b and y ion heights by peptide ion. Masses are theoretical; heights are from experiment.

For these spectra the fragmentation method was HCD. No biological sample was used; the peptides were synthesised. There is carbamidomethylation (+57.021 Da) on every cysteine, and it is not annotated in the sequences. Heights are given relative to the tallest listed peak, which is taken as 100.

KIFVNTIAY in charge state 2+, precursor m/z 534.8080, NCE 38
- 182.081	100 (y1)
- 253.118	32 (y2)
- 703.414	13 (b6)
- 488.323	7 (b4)
- 389.255	6 (b3)
- 602.366	5 (b5)
- 242.186	2 (b2)
- 352.211	2 (b6^2)
- 816.498	2 (b7)
- 301.687	1 (b5^2)

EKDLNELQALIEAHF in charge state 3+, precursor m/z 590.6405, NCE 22
- 616.309	100 (y5)
- 800.430	73 (y7)
- 729.393	59 (y6)
- 521.264	45 (b9^2)
- 503.225	41 (y4)
- 928.489	40 (y8)
- 166.086	35 (y1)
- 485.746	31 (b8^2)
- 842.425	23 (b7)
- 1041.521	23 (b9)
- 421.716	16 (b7^2)
- 464.748	15 (y8^2)
- 308.658	13 (y5^2)
- 365.200	13 (y6^2)
- 577.806	13 (b10^2)
- 374.182	11 (y3)
- 400.719	11 (y7^2)
- 486.256	11 (b4)
- 970.484	11 (b8)
- 303.145	8 (y2)
- 1154.605	5 (b10)

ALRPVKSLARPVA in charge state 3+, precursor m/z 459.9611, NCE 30
- 713.430	100 (y7)
- 513.314	91 (y5)
- 537.351	60 (b5)
- 665.446	55 (b6)
- 626.398	53 (y6)
- 376.742	38 (b7^2)
- 341.230	20 (b3)
- 442.277	14 (y4)
- 185.128	12 (b2)
- 597.378	12 (y11^2)
- 653.919	11 (y12^2)
- 433.285	9 (b8^2)
- 333.227	8 (b6^2)
- 546.854	8 (b10^2)
- 644.914	7 (b12^2)
- 286.176	6 (y3)

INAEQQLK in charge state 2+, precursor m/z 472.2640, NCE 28
- 716.394	100 (y6)
- 830.437	85 (y7)
- 228.134	49 (b2)
- 645.357	28 (y5)
- 147.113	21 (y1)
- 516.314	19 (y4)
- 260.197	15 (y2)
- 388.255	12 (y3)
- 299.171	9 (b3)
- 415.722	5 (y7^2)
- 684.331	5 (b6)
- 428.214	1 (b4)
- 797.415	1 (b7)

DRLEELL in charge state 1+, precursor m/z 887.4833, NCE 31
- 772.456	100 (y6)
- 643.305	46 (b5)
- 514.262	26 (b4)
- 272.135	20 (b2)
- 756.389	19 (b6)
- 385.219	7 (b3)

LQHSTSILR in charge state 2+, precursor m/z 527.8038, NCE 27
- 407.233	100 (y7^2)
- 813.458	50 (y7)
- 676.399	31 (y6)
- 242.150	19 (b2)
- 379.209	13 (b3)
- 589.367	10 (y5)
- 471.262	8 (y8^2)
- 175.119	4 (y1)
- 466.241	3 (b4)
- 488.319	3 (y4)
- 288.203	1 (y2)
- 880.489	1 (b8)

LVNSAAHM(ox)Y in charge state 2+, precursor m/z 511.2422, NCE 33
- 809.325	100 (y7)
- 466.175	55 (y3)
- 213.160	52 (b2)
- 695.282	34 (y6)
- 537.213	28 (y4)
- 608.250	20 (y5)
- 329.117	17 (y2)
- 908.393	15 (y8)
- 182.081	11 (y1)
- 327.203	7 (b3)

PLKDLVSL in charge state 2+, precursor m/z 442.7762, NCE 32
- 219.134	100 (y2)
- 132.102	52 (y1)
- 567.350	25 (b5)
- 666.419	24 (b6)
- 454.266	21 (b4)
- 211.144	18 (b2)
- 674.408	15 (y6)
- 339.239	10 (b3)
- 753.451	9 (b7)
- 787.492	6 (y7)
- 377.229	5 (b7^2)
- 333.713	3 (b6^2)
- 284.179	2 (b5^2)